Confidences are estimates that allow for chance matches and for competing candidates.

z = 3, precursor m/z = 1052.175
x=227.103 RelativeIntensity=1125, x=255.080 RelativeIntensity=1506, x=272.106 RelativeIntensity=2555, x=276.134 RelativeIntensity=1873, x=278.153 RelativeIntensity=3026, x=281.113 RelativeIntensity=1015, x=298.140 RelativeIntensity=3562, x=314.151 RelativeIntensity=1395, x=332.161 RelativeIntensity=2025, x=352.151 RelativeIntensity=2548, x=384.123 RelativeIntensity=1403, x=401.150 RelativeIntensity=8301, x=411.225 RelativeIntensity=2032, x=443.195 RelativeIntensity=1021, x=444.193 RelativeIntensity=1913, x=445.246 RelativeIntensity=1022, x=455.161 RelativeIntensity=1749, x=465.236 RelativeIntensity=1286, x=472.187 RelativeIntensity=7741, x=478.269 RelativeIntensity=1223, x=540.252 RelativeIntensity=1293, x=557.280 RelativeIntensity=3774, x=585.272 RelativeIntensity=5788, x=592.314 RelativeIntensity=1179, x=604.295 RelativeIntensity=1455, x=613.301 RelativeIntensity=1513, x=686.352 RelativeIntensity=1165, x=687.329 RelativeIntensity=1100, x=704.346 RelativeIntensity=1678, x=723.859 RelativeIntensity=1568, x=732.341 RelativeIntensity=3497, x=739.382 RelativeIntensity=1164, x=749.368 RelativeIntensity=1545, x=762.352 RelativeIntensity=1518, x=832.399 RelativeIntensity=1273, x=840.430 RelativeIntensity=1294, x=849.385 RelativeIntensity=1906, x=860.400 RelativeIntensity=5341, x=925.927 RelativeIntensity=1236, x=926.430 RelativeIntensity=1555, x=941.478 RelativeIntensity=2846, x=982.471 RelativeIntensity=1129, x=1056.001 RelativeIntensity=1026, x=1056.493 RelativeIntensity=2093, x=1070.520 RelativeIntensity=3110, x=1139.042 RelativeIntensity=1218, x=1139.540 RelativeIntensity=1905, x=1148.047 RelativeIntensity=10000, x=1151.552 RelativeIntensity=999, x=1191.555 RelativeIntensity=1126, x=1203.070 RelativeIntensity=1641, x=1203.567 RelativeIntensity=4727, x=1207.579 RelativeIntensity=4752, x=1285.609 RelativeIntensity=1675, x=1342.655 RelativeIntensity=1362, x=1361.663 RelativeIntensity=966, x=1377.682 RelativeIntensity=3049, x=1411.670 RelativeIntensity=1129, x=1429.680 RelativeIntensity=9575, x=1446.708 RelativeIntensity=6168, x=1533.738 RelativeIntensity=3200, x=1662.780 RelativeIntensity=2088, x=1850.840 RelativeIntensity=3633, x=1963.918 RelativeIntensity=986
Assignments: 278.15 = y2 +MK; 478.27 = y4 +SI; 592.31 = y5 +N; 739.38 = y6 +F; 840.43 = y7 +T; 941.48 = y8 +T; 1070.52 = y9 +E; 1207.58 = y10 +H; 604.30 = y10^2+; 1377.68 = y12 +GI; 272.11 = b2 +C[+71.0371]P; 401.15 = b3 +E; 472.19 = b4 +A; 585.27 = b5 +I; 732.34 = b6 +F; 860.40 = b7 +Q; 1191.56 = b10 +PSF; 1361.66 = b12 +LG; 1446.71 = y13-H2O; 723.86 = y13-H2O^2+; 1533.74 = y14-H2O; 1662.78 = y15-H2O; 444.19 = a4; 557.28 = a5; 704.35 = a6; 832.40 = a7; 227.10 = int. PE; 276.13 = int. FQ; 298.14 = int. PEA; 314.15 = int. PSF-H2O; 332.16 = int. PSF; 411.23 = int. PEAI; 445.25 = int. PSFL; 686.35 = int. PEAIFQ
Match: C[+71.0371]PEAIFQPSFLGIESSGIHETTFNSIMK 75%

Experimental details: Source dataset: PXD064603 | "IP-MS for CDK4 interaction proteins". The sample under study is from Homo sapiens. HEK-293T cells transfected with Flag-CDK4 or Flag empty vector for 48 h, NP-40 lysis, Flag M2-agarose immunoprecipitation, SDS-PAGE, in-gel digestion; Orbitrap Fusion Lumos LC-MS/MS. Sample details: strain: HEK-293T; material: cells; genotype: Flag empty vector; treatment: anti-Flag immunoprecipitation; time: 48 h after transfection; extract: Flag M2-agarose pull-down, SDS-PAGE. Proteolysis was carried out with trypsin. Acquisition details: instrument Orbitrap Fusion Lumos, fragmentation HCD.